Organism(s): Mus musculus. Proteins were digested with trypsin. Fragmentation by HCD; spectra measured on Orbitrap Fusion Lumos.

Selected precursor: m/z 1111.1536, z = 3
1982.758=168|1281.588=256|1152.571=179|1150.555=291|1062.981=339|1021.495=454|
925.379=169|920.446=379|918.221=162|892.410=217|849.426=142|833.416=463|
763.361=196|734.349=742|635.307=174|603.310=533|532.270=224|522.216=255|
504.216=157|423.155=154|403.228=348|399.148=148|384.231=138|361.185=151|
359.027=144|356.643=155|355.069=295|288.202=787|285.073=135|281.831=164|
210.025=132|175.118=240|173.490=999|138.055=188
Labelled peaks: 175.118 is y1 +R; 288.202 is y2 +I; 403.228 is y3 +D; 532.270 is y4 +E; 603.310 is y5 +A; 734.349 is y6 +M; 833.416 is y7 +V; 920.446 is y8 +S; 1021.495 is y9 +T; 1150.555 is y10 +E; 1281.588 is y11 +M; 522.216 is b5; 635.307 is b6 +I; 763.361 is b7 +Q; 892.410 is b8 +E; 504.216 is b5-H2O
Proposed peptides:
- VSGYDIQEIDGTEEGEQAEMETSVMAEDIR, probability 99%
Modifications: none | Chemical formula: C136H215N35O58S2 | Calculated monoisotopic mass: 3330.4392 Da | Mass error: -0.1 ppm | Cleavages seen: 15 of 29 | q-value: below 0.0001 | Neutral mass: 3330.439 Da